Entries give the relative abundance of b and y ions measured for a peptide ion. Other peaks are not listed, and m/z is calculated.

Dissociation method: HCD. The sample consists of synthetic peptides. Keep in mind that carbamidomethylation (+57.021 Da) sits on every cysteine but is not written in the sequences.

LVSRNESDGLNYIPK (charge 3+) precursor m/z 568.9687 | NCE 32
(147.1128 16) "y1";
(213.1598 20) "b2";
(244.1656 100) "y2";
(357.2496 4) "y3";
(634.3559 17) "y5";
(699.3784 10) "b6";
(746.8732 54) "y13^2";
(796.4073 19) "y14^2";
(804.4614 8) "y7";
(901.4374 10) "b8";
(919.4883 8) "y8";
(958.4589 24) "b9";
(1071.5430 3) "b10";
(1185.5858 3) "b11";
(1249.6060 23) "y11";
(1348.6492 10) "b12"

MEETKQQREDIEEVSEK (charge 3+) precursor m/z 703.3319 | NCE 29
(147.1128 23) "y1";
(261.0904 34) "b2";
(276.1554 5) "y2";
(363.1874 7) "y3";
(390.1329 10) "b3";
(491.1806 6) "b4";
(638.2853 18) "b10^2";
(694.8274 9) "b11^2";
(745.3601 30) "y12^2";
(759.3486 6) "b12^2";
(809.4076 28) "y13^2";
(823.8699 19) "b13^2";
(833.4251 8) "y7";
(859.9314 51) "y14^2";
(873.4042 6) "b14^2";
(916.9202 7) "b15^2";
(924.4527 100) "y15^2";
(988.9740 45) "y16^2"

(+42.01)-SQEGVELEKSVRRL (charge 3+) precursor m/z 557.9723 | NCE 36
(258.1085 10) "b2";
(288.2030 3) "y2";
(379.7534 13) "y6^2";
(387.1510 3) "b3";
(444.1725 2) "b4";
(444.2747 9) "y7^2";
(500.8167 20) "y8^2";
(565.3380 35) "y9^2";
(614.8723 15) "y10^2";
(643.3830 100) "y11^2";
(707.9042 59) "y12^2";
(758.4995 1) "y6";
(771.9335 7) "y13^2"

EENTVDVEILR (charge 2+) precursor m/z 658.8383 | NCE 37
(175.1190 31) "y1";
(259.0925 16) "b2";
(288.2030 12) "y2";
(373.1354 4) "b3";
(401.2871 25) "y3";
(474.1831 3) "b4";
(530.3297 27) "y4";
(629.3981 59) "y5";
(744.4250 100) "y6";
(843.4935 40) "y7";
(944.5411 17) "y8";
(1058.5841 18) "y9"